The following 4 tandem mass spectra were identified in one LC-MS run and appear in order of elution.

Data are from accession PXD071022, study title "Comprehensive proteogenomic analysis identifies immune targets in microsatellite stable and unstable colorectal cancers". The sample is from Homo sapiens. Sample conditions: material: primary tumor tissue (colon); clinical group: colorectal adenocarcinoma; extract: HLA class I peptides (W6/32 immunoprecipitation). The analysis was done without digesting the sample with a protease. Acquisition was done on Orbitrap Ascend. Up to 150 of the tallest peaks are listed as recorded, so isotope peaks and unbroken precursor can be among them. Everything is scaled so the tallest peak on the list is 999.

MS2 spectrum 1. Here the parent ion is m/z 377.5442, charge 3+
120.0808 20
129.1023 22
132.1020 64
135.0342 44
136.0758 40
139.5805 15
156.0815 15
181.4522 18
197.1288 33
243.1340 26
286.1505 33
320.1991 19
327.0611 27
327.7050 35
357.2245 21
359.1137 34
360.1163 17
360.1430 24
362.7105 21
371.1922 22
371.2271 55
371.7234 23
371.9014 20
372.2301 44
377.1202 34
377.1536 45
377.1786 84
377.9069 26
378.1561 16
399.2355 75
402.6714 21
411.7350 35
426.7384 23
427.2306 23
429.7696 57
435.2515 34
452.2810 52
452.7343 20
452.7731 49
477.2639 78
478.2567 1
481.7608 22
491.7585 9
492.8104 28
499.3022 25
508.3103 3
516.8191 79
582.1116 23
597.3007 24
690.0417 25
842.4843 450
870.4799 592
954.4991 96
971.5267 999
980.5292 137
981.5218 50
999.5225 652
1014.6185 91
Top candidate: RELVRSEEL
Probability correct: 99%
Could also be: none
Mass error: +1.4 ppm | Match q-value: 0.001
Peak annotations: 132.1020 is y1, 243.1340 is y2-H2O, 286.1505 is b2, 327.7050 is b5 2+, 362.7105 is b6-NH3 2+, 399.2355 is b3, 426.7384 is b7-H2O 2+, 427.2306 is b7-NH3 2+, 842.4843 is a7, 870.4799 is b7, 971.5267 is a8, 999.5225 is b8

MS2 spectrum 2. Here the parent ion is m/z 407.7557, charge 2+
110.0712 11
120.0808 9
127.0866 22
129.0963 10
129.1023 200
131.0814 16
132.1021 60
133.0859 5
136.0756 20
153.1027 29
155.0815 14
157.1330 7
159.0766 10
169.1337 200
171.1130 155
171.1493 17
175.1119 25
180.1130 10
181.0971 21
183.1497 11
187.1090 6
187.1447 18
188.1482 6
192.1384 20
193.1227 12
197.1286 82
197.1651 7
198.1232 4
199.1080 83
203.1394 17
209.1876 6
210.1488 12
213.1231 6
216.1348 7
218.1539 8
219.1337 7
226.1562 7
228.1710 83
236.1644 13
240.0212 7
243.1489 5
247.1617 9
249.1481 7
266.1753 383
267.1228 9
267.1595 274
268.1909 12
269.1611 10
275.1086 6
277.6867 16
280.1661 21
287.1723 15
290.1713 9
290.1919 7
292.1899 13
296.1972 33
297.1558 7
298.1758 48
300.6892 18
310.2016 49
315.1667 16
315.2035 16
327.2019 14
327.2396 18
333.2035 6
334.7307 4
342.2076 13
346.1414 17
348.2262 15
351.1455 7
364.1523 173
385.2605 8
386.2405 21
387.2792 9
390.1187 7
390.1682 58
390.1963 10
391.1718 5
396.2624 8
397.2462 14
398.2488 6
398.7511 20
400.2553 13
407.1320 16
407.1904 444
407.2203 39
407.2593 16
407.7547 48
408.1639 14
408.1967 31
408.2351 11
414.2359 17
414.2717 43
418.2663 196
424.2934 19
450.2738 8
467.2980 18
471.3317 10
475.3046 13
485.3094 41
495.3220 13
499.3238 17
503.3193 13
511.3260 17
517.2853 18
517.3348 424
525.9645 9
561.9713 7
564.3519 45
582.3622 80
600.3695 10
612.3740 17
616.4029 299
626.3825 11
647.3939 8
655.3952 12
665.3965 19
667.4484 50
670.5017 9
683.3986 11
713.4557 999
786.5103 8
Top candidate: TPVVKSAL
Probability correct: 99%
Could also be: none
Mass error: +1.0 ppm | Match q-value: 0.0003
Peak annotations: 131.0814 is int SA-CO, 132.1021 is y1, 159.0766 is int SA, 169.1337 is int PV-CO, 171.1130 is a2, 181.0971 is b2-H2O, 197.1286 is int PV, 198.1232 is int KS-H2O, 199.1080 is b2, 203.1394 is y2, 216.1348 is int KS, 228.1710 is int VK, 269.1611 is int KSA-H2O, 280.1661 is b3-H2O, 287.1723 is int KSA, 290.1713 is y3, 296.1972 is int PVV, 298.1758 is b3, 315.2035 is int VKS, 327.2396 is int VVK, 333.2035 is b7-H2O 2+, 342.2076 is b7 2+, 348.2262 is y7-H2O 2+, 386.2405 is int VKSA, 397.2462 is b4, 398.2488 is b4 M+1, 398.7511 is precursor-H2O 2+, 400.2553 is y4-H2O, 407.7547 is precursor 2+, 414.2717 is int VVKS, 418.2663 is y4, 424.2934 is int PVVK, 499.3238 is y5-H2O, 511.3260 is int PVVKS, 517.3348 is y5, 582.3622 is int PVVKSA, 612.3740 is b6, 616.4029 is y6, 665.3965 is b7-H2O, 713.4557 is y7

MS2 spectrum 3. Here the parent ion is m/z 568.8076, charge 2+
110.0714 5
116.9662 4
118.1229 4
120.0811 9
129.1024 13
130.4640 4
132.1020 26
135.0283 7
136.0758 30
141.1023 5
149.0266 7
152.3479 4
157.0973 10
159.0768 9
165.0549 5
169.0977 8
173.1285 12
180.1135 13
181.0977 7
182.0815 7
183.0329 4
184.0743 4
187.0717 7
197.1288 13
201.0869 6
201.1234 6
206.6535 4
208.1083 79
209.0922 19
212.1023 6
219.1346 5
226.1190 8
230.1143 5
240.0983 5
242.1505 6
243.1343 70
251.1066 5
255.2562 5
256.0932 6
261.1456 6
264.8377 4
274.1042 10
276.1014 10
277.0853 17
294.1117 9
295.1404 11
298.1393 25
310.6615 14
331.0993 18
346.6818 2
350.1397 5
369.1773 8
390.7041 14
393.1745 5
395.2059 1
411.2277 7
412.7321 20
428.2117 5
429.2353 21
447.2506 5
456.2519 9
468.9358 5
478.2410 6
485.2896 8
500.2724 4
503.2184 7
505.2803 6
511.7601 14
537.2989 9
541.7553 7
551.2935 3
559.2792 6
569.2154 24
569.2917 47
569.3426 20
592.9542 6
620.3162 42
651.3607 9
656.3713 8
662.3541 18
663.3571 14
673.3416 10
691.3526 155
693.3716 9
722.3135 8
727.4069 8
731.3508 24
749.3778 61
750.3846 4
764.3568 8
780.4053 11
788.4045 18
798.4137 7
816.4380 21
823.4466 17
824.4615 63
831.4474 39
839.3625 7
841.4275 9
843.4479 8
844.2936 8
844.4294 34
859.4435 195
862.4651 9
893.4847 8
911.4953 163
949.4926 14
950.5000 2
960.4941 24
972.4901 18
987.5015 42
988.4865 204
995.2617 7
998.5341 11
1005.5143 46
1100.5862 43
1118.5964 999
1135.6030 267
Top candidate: QPSPARAPAEL
Probability correct: 90%
Could also be: none
Mass error: +1.8 ppm | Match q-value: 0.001
Peak annotations: 132.1020 is y1, 141.1023 is int PA-CO, 169.0977 is int PA, 201.0869 is int AE, 208.1083 is b2-H2O, 209.0922 is b2-NH3, 226.1190 is b2, 243.1343 is y2-H2O, 261.1456 is y2, 295.1404 is b3-H2O, 298.1393 is int PAE, 310.6615 is b6-NH3 2+, 369.1773 is int APAE, 393.1745 is b4-NH3, 411.2277 is y4-H2O, 412.7321 is y8 2+, 429.2353 is y4, 447.2506 is y9-H2O 2+, 456.2519 is y9 2+, 500.2724 is y5, 620.3162 is b6-NH3, 656.3713 is y6, 691.3526 is b7-NH3, 727.4069 is y7, 788.4045 is b8-NH3, 824.4615 is y8, 859.4435 is b9-NH3, 893.4847 is y9-H2O, 911.4953 is y9, 987.5015 is b10-H2O, 988.4865 is b10-NH3, 1005.5143 is b10

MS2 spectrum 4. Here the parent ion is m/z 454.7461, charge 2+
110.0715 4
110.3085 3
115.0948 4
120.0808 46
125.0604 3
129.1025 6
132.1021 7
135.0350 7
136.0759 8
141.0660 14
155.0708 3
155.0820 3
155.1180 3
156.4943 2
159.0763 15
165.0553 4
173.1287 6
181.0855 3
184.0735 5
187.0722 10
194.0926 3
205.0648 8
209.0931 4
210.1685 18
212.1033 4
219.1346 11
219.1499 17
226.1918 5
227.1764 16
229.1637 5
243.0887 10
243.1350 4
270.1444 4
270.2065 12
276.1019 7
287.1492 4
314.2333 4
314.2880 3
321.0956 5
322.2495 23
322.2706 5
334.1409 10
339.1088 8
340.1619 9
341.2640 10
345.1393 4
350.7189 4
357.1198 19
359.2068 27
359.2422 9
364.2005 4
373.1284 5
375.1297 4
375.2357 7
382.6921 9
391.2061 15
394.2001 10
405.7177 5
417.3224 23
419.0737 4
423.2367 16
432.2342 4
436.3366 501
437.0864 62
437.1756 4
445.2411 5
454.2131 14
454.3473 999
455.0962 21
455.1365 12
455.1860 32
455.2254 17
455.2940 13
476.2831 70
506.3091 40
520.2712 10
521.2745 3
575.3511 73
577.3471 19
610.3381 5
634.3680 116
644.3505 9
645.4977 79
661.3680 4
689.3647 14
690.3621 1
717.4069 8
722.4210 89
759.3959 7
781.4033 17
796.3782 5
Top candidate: GEFVTRSL
Probability correct: 99%
Could also be: none
Mass error: +1.4 ppm | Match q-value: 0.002
Peak annotations: 120.0808 is imm(F), 132.1021 is y1, 159.0763 is a2, 187.0722 is b2, 219.1346 is y2, 334.1409 is b3, 375.2357 is y3, 476.2831 is y4, 575.3511 is y5, 722.4210 is y6